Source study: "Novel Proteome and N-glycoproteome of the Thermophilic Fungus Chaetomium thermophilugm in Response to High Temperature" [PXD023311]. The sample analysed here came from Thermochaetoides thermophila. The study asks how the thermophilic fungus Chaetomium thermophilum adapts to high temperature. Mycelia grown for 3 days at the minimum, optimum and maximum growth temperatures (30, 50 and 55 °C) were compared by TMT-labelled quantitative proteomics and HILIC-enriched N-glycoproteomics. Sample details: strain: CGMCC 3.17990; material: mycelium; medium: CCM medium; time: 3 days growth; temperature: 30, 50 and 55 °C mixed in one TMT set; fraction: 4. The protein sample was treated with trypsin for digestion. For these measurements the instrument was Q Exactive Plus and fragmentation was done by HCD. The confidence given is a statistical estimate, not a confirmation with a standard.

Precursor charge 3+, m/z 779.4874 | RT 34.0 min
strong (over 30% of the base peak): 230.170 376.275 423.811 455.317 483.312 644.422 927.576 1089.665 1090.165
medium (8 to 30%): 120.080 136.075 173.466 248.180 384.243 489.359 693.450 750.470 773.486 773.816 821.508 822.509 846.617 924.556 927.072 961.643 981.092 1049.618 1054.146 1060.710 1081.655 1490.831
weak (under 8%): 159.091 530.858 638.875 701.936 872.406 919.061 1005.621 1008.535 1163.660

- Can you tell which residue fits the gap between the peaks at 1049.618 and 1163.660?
  Gap of 114.042 observed, consistent with residue mass 114.043 for asparagine (N).

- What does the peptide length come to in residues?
  It has 16 residues.

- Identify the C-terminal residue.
  Residue: lysine (K).

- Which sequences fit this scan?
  {"(tmt)-PGVPLGALDNLVDK(tmt)LK(tmt)": "99%"}

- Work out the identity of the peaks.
    230.170 cleaved tag
  376.275 y1
  384.243 b2
  423.811 y3(2+)
  455.317 a3
  483.312 b3
  489.359 y2
  530.858 y5(2+)
  644.422 y7(2+)
  693.450 b5
  701.936 y8(2+)
  750.470 b6
  773.486 prec-H2O(3+)
  773.816 prec-NH3(3+)
  821.508 b7
  822.509 y11(2+)
  846.617 y3
  919.061 y13-NH3(2+)
  924.556 b14(2+)
  927.576 y13(2+)
  961.643 y4
  981.092 b15(2+)
  1005.621 y15(2+)
  1049.618 b9
  1060.710 y5
  1163.660 b10
  1490.831 b13

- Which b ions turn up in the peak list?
  b2, b3, b5, b6, b7, b9, b10, b13, b14 and b15.

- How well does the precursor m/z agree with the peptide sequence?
  m/z (calc) = 779.4889; error = -1.9 ppm.

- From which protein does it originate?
  Uncharacterized protein (CTHT_0043090, G0SAQ2, Chaetomium thermophilum), residues 2 to 17.